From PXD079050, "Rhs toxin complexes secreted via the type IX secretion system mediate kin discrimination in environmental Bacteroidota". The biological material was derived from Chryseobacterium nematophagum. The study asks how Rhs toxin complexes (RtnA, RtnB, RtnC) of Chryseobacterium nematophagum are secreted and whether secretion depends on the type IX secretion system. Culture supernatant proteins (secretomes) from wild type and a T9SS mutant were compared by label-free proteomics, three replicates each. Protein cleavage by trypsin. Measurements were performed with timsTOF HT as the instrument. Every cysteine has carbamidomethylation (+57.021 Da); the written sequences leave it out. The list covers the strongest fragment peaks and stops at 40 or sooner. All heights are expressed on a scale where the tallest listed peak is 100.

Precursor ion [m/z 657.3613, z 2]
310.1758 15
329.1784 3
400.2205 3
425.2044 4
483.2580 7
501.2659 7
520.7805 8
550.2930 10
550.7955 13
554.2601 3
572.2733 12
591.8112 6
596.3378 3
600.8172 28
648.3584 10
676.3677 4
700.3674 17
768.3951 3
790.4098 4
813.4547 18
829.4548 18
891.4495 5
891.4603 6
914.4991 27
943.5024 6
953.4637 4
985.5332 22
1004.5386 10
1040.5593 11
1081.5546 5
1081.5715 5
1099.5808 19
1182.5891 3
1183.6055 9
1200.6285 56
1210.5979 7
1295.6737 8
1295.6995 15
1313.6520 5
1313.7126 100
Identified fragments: 310.1758: y2, 425.2044: y3, 572.2733: y4, 700.3674: y5, 813.4547: y6, 914.4991: y7, 985.5332: y8, 1099.5808: y9, 550.2930: y9^2, 1200.6285: y10, 600.8172: y10^2, 329.1784: b3, 400.2205: b4, 501.2659: b5, 1004.5386: b9, 554.2601: y4-18, 1081.5715: y9-18, 1183.6055: y10-17, 591.8112: y10-18^2, 483.2580: b5-18, 596.3378: b6-18, 648.3584: p-18^2, 1313.7126: p, 550.7955: y9^2 M+1
Candidate sequences:
1. ITNATLKFDYK (confidence 99%)
Mods: none | Elemental formula: C61H96N14O18 | Taxon: Chryseobacterium nematophagum | Residues whose order the peaks leave open: Y10-K11